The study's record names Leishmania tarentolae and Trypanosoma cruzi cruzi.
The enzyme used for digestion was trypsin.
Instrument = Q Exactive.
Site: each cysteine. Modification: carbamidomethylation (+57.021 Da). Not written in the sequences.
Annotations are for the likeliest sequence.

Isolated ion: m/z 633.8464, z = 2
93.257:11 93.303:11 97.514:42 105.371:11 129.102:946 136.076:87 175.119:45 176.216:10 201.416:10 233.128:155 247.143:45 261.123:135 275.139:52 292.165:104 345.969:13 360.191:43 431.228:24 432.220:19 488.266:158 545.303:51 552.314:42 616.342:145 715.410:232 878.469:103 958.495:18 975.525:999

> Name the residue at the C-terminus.
Arginine (R).

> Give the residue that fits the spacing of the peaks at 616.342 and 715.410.
The residue matching the gap of 99.068 is valine (V), residue mass 99.068.

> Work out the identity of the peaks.
175.119  y1 +R
432.220  y3 +QE
545.303  y4 +L
616.342  y5 +A
715.410  y6 +V
878.469  y7 +Y
975.525  y8 +P
488.266  y8++
552.314  y9++ +K
292.165  b2 +YK
431.228  y7-NH3++
958.495  y8-NH3
275.139  b2-NH3
233.128  internal PY-CO
261.123  internal PY
360.191  internal PYV
136.076  imm. Y

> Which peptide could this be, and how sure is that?
YKPYVALQER
Conf.: 99%
Alternative assignments: none in contention

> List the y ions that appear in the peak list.
y1, y3, y4, y5, y6, y7, y8 and y9.

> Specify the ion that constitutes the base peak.
m/z 975.525 represents y8, namely the last 8 residues (PYVALQER), charge 1+.